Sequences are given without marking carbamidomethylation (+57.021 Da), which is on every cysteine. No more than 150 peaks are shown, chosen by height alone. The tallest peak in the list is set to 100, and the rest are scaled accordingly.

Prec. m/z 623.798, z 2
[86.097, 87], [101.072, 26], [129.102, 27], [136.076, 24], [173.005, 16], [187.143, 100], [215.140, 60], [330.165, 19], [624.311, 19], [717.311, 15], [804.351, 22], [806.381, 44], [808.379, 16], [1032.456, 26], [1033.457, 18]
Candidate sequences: {"TIDISPTDDNR": "highly likely"}
Explained intensity: 67% | Cleavages seen: 4 of 10 | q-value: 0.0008 | Protein: RL28, ribosomal protein 28 60S large ribosomal subunit (RL28, B8BS56) | Protein positions: 58-68 | Neutral mass: 1245.581 Da | Order not shown by the fragments: T1-I2, P6-R11
Annotation: 717.311 y6, 804.351 y7, 1032.456 y9, 215.140 b2, 330.165 b3, 187.143 a2, 86.097 immonium L/I, 1033.457 y9 isotope

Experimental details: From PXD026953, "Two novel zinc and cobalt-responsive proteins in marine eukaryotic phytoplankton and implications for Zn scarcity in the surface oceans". Sample details: organism: Thalassiosira pseudonana; strain: CCMP1335; material: whole cells; treatment: zinc added (no cobalt); time: log phase; medium: EDTA-buffered trace metal seawater medium. Enzyme: trypsin. The peptides were measured on Q Exactive.